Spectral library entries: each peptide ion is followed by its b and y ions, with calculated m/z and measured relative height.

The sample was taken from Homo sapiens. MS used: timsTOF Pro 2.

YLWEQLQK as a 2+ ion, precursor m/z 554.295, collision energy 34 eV
388.255 100 y3
645.357 48 y5
831.436 87 y6
833.419 93 b6
944.520 80 y7
961.478 89 b7

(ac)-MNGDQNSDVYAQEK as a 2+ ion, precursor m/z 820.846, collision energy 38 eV
276.155 40 y2
288.101 33 b2
345.123 25 b3
404.214 34 y3
460.150 42 b4
475.251 21 y4
588.208 54 b5
638.314 100 y5
702.251 33 b6
737.383 56 y6
789.283 23 b7
852.410 33 y7
904.310 9 b8
939.442 37 y8
1003.379 41 b9
1053.485 51 y9
1181.543 27 y10
1296.570 22 y11
1353.592 33 y12
1467.635 33 y13

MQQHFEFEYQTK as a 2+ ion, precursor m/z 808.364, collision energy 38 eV
376.219 60 y3
388.165 55 b3
525.224 83 b4
539.282 50 y4
668.325 50 y5
672.292 91 b5
801.335 89 b6
815.393 100 y6
944.436 40 y7
948.403 34 b7
1077.446 49 b8
1091.504 43 y8
1228.563 61 y9
1240.509 19 b9
1356.622 24 y10
1368.568 22 b10

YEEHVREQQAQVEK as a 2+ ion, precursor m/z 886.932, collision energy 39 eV
503.282 69 y4
574.320 67 y5
814.384 100 b6
1071.485 55 b8
1199.544 29 b9
1270.581 34 b10

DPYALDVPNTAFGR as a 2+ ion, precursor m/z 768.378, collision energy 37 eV
213.087 71 b2
376.150 57 b3
447.187 71 b4
450.246 60 y4
551.294 55 y5
560.271 73 b5
675.298 81 b6
762.389 100 y7
774.367 18 b7
861.458 33 y8
976.485 58 y9
1089.569 44 y10
1157.547 18 b11
1160.606 28 y11
1323.669 67 y12